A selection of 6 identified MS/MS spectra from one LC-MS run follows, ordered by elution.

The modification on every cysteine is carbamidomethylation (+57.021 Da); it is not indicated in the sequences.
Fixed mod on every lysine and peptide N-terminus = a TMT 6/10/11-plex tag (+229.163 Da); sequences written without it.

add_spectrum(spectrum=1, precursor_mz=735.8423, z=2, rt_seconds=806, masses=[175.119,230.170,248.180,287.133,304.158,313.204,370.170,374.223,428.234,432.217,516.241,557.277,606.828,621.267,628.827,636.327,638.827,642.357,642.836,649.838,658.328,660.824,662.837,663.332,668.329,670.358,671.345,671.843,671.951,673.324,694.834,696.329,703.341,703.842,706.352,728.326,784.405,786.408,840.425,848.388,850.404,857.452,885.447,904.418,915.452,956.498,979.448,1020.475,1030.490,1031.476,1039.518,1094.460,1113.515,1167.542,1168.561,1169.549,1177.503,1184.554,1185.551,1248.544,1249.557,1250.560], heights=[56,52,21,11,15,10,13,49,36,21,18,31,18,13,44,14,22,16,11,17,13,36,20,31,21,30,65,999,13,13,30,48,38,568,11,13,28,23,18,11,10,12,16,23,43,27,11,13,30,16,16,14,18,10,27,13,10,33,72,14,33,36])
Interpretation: M[Oxidation]DEINTAM[Oxidation]ER 90%
Theoretical neutral mass: 1469.6693 Da
Measured neutral mass: 1469.670 Da
Labelled peaks:
y(1) 175.119
cleaved tag 230.170
b(4)-CH4SO 670.358
b(6)-CH4SO 885.447
y(2) 304.158
y(9) 1094.460
b(7) 1020.475
b(3) 621.267
y(2)-NH3 287.133
y(8) 979.448
b(5) 848.388
b(8) 1167.542
y(7) 850.404

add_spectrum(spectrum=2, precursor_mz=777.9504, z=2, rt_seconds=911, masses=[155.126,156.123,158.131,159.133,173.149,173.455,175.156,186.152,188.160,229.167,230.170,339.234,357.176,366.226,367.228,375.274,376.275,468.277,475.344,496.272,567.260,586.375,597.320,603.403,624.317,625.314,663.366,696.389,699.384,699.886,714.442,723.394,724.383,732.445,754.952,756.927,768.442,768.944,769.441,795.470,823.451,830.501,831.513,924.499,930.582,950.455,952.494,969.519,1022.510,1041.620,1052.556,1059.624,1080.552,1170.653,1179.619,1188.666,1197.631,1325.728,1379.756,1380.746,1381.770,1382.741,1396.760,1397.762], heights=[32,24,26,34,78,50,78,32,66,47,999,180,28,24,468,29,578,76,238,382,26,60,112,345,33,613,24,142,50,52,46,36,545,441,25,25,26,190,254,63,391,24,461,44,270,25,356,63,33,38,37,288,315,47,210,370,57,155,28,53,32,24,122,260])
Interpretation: HEEVVEQVK 99%
Theoretical neutral mass: 1553.8819 Da
Measured neutral mass: 1553.886 Da
Labelled peaks:
cleaved tag 230.170
b(3) 625.314
y(1) 376.275
b(4) 724.383
b(1) 367.228
y(5) 831.513
y(4) 732.445
b(5) 823.451
b(2) 496.272
y(8) 1188.666
b(6) 952.494
y(3) 603.403
b(7) 1080.552
y(7) 1059.624
y(6) 930.582
parent-NH3(2+) 769.441
y(2) 475.344
b(8) 1179.619
parent-H2O(2+) 768.944
a(1) 339.234
a(4) 696.389
a(3) 597.320
a(2) 468.277
y(3)-NH3 586.375
y(8)-H2O 1170.653
a(6) 924.499
y(7)-H2O 1041.620
a(7) 1052.556
VEQ internal 357.176

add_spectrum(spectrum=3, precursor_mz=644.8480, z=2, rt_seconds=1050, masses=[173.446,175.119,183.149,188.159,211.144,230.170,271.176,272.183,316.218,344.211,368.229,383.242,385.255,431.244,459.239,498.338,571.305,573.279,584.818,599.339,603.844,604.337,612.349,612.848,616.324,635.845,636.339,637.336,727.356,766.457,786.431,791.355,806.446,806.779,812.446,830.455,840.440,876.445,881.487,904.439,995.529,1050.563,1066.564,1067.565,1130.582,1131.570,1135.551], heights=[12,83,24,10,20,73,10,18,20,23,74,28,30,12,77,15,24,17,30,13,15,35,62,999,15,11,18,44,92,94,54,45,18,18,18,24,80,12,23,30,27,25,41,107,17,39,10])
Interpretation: NDGGAM[Oxidation]IPIR 99%
Theoretical neutral mass: 1287.6808 Da
Protein: S-adenosylmethionine synthase 3 (METK3, Q9SJL8)
Residues: 178-187
Measured neutral mass: 1287.681 Da
Labelled peaks:
parent-CH4SO(2+) 612.848
y(8)-CH4SO 766.457
b(6)-CH4SO 727.356
y(1) 175.119
b(7)-CH4SO 840.440
b(2) 459.239
y(3)-NH3 368.229
cleaved tag 230.170
b(6) 791.355
y(3) 385.255
b(7) 904.439
y(8) 830.455
b(1) 344.211
y(9)-CH4SO 881.487
a(1) 316.218
parent-NH3(2+) 636.339
b(4) 573.279
y(4) 498.338
a(2) 431.244
a(7) 876.445
parent-H2O(2+) 635.845
y(2)-NH3 271.176

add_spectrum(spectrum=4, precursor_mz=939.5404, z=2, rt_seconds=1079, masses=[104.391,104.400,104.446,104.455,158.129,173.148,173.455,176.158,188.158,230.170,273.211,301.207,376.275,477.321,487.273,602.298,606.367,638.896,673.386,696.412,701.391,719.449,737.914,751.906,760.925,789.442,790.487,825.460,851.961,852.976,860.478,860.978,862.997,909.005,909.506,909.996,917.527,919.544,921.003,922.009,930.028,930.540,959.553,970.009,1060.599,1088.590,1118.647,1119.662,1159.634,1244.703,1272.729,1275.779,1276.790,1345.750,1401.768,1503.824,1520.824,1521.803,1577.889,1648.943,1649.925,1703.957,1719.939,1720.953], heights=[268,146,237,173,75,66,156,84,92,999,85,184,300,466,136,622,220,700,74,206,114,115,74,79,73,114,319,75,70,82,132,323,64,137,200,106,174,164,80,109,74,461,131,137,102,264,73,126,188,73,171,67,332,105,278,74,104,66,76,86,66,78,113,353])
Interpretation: AGEDKEALETK 99%
Theoretical neutral mass: 1877.0714 Da
Measured neutral mass: 1877.066 Da
Labelled peaks:
cleaved tag 230.170
y(7)(2+) 638.896
b(4) 602.298
y(2) 477.321
parent-H2O(2+) 930.540
y(7) 1276.790
y(5) 790.487
y(1) 376.275
b(9) 1401.768
b(6) 1088.590
y(3) 606.367
y(8)(2+) 696.412
b(7) 1159.634
b(1) 301.207
b(8) 1272.729
y(6) 919.544
b(3) 487.273
b(5) 959.553
y(4) 719.449
y(10)(2+) 789.442
b(9)(2+) 701.391
a(6) 1060.599
a(1) 273.211
b(10)(2+) 751.906
y(10) 1577.889
y(9)-NH3 1503.824
y(9)(2+) 760.925

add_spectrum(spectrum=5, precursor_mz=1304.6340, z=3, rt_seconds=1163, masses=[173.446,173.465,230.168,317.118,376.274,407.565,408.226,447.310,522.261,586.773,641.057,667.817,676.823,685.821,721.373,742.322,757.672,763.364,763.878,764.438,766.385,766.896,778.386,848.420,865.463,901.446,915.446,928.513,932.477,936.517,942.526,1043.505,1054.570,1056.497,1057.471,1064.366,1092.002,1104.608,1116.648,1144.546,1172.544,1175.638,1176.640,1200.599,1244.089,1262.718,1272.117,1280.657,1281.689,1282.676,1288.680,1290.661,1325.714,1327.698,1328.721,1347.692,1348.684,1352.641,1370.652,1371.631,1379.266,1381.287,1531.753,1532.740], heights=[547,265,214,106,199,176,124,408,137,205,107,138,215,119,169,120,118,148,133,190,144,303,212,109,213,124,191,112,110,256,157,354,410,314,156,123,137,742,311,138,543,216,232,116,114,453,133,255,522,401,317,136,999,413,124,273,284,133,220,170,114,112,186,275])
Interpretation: AYGAEGHQEPTPGLGGGSTDAPTPSGDAPAATTTDAK 90%
Theoretical neutral mass: 3910.8863 Da
Measured neutral mass: 3910.880 Da
Labelled peaks:
y(9) 1104.608
b(9) 1172.544
y(2) 447.310
b(8) 1043.505
b(20)(2+) 1056.497
y(12) iso1 1348.684
y(12) 1347.692
y(7) 936.517
y(10) iso1 1176.640
b(11) 1370.652
y(10) 1175.638
b(11)-H2O(2+) 676.823
cleaved tag 230.168
y(6) 865.463
b(6) 778.386
b(9)(2+) 586.773
y(1) 376.274
b(7) 915.446
y(5) 764.438
y(14) 1531.753
b(5) 721.373
y(14)(2+) 766.385
a(9) 1144.546
b(8)(2+) 522.261
b(21)(2+) 1092.002
y(11) 1290.661
b(11)-H2O 1352.641
b(11)(2+) 685.821

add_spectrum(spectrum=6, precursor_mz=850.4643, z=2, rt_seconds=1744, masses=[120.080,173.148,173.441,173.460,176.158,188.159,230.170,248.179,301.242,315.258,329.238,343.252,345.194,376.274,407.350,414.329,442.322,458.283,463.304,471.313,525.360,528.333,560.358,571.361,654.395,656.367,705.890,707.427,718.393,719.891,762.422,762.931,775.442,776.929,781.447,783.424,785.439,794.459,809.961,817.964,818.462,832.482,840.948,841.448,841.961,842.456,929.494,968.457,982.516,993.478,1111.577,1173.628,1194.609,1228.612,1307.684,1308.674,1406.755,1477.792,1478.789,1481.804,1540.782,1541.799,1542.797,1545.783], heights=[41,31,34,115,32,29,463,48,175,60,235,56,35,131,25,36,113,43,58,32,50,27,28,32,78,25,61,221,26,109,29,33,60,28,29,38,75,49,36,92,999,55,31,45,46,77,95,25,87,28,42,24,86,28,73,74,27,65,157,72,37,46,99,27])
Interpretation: VLM[Oxidation]EMGSPFSK 99%
Theoretical neutral mass: 1698.9090 Da
Protein: Glutamate--glyoxylate aminotransferase 1 (GGAT1, Q9LR30)
Residues: 269-279
Measured neutral mass: 1698.914 Da
Labelled peaks:
parent-CH4SO(2+) 818.462
cleaved tag 230.170
b(1) 329.238
y(4) 707.427
a(1) 301.242
y(1) 376.274
b(2) 442.322
b(7)-CH4SO 929.494
y(7) 982.516
b(6)-CH4SO 842.456
b(5)-CH4SO 785.439
y(10)-CH4SO 1307.684
y(2) 463.304
b(3)-CH4SO 525.360
y(5) 794.459
parent-NH3(2+) 841.961
parent-H2O(2+) 841.448
y(8) 1111.577
immonium F 120.080
a(2) 414.329
b(7) 993.478
b(4) 718.393

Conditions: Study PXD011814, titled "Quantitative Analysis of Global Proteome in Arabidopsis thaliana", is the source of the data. Sample source (organism): Arabidopsis thaliana. Experimental condition: material: seedling. The digestion used trypsin. The fragmentation method was HCD, and the measurements were made on Q Exactive.